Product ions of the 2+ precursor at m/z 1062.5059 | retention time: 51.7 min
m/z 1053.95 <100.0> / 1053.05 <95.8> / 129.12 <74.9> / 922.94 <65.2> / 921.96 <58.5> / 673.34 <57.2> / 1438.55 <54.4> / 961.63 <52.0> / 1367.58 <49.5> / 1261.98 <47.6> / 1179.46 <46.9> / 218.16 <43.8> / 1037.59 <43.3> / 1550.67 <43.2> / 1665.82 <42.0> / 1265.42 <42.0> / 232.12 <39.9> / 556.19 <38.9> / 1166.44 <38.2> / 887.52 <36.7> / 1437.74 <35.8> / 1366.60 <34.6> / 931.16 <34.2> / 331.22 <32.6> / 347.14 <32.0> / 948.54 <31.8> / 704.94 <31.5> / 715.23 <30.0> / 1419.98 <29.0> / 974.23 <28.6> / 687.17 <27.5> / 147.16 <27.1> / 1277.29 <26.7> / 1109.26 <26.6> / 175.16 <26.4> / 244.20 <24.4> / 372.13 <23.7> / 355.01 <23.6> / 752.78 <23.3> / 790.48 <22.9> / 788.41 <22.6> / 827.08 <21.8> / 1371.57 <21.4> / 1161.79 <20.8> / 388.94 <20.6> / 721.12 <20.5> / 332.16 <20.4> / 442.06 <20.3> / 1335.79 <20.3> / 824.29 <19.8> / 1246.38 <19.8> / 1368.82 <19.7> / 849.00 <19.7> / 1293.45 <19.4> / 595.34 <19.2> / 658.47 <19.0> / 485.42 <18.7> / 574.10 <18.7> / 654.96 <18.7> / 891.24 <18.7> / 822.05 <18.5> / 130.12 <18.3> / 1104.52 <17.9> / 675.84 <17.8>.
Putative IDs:
  AMKENLATVEDNFSNIDGR: 99%
Modifications: none
Molecular formula: C88H142N26O33S
Precursor error: +0.9 ppm
Share of listed intensity explained: 27%
Cleavages seen: 10 of 18
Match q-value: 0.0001
Measured neutral mass: 2122.997 Da
Identified fragments:
m/z 1053.95 <100.0> precursor-H2O++ / 1053.05 <95.8> ? / 129.12 <74.9> ? / 922.94 <65.2> ? / 921.96 <58.5> ? / 673.34 <57.2> ? / 1438.55 <54.4> ? / 961.63 <52.0> y17++ / 1367.58 <49.5> ? / 1261.98 <47.6> ? / 1179.46 <46.9> ? / 218.16 <43.8> ? / 1037.59 <43.3> y9 / 1550.67 <43.2> y14 / 1665.82 <42.0> ? / 1265.42 <42.0> y11 / 232.12 <39.9> y2 / 556.19 <38.9> b5-H2O / 1166.44 <38.2> y10 / 887.52 <36.7> ? / 1437.74 <35.8> y13 / 1366.60 <34.6> y12 / 931.16 <34.2> ? / 331.22 <32.6> b3 / 347.14 <32.0> y3 / 948.54 <31.8> ? / 704.94 <31.5> ? / 715.23 <30.0> ? / 1419.98 <29.0> ? / 974.23 <28.6> ? / 687.17 <27.5> ? / 147.16 <27.1> ? / 1277.29 <26.7> ? / 1109.26 <26.6> ? / 175.16 <26.4> y1 or a2 / 244.20 <24.4> ? / 372.13 <23.7> ? / 355.01 <23.6> ? / 752.78 <23.3> ? / 790.48 <22.9> ? / 788.41 <22.6> ? / 827.08 <21.8> ? / 1371.57 <21.4> ? / 1161.79 <20.8> ? / 388.94 <20.6> ? / 721.12 <20.5> ? / 332.16 <20.4> ? / 442.06 <20.3> ? / 1335.79 <20.3> ? / 824.29 <19.8> ? / 1246.38 <19.8> ? / 1368.82 <19.7> ? / 849.00 <19.7> ? / 1293.45 <19.4> ? / 595.34 <19.2> ? / 658.47 <19.0> ? / 485.42 <18.7> ? / 574.10 <18.7> b5 or y5 / 654.96 <18.7> ? / 891.24 <18.7> ? / 822.05 <18.5> ? / 130.12 <18.3> ? / 1104.52 <17.9> ? / 675.84 <17.8> ?.

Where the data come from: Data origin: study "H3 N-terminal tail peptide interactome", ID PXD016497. Species of origin: Xenopus laevis. Sample conditions: material: egg extract; extract: biotinylated H3.3 N-terminal tail peptide pull-down, streptavidin beads. The proteins had been digested by trypsin. Instrument: Orbitrap Fusion (fragmentation by HCD). The fragment scans are low resolution (about ±0.5 m/z).